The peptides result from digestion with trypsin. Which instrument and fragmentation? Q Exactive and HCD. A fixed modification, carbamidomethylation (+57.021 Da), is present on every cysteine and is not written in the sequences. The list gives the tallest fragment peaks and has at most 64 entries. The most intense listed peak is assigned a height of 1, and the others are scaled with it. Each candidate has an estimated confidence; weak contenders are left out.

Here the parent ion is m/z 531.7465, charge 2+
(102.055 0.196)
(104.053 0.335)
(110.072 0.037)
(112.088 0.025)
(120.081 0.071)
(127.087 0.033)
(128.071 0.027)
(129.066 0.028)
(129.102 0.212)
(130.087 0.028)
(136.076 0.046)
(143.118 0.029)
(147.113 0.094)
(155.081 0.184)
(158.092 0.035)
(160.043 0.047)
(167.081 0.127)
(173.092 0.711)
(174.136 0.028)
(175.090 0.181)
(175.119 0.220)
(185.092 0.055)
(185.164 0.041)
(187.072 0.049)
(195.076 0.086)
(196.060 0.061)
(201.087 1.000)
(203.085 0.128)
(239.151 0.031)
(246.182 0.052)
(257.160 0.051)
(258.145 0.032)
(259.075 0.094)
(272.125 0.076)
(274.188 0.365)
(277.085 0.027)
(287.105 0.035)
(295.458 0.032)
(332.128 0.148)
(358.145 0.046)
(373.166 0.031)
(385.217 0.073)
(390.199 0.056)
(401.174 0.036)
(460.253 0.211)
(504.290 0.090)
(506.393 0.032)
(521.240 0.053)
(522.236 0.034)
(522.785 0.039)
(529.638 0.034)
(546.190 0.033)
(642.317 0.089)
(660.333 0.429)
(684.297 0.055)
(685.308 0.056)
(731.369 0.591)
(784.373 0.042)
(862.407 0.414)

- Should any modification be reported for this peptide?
  No modifications to list.

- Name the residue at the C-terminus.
  Arginine, i.e. R.

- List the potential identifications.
  AEMAEAGEVR
Probability correct: 0.99
Other candidates: nothing close

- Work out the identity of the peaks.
  201.09 b(2)
173.09 a(2)
731.37 y(7)
660.33 y(6)
862.41 y(8)
274.19 y(2)
104.05 imm(M)
175.12 y(1)
460.25 y(4)
102.06 imm(E)
175.09 internal MA-CO
332.13 b(3)
203.09 internal MA
642.32 y(6)-H2O
272.13 internal AEA
385.22 y(3)-H2O
257.16 y(2)-NH3
187.07 internal GE
158.09 y(1)-NH3
129.07 internal AG
112.09 imm(R-NH3)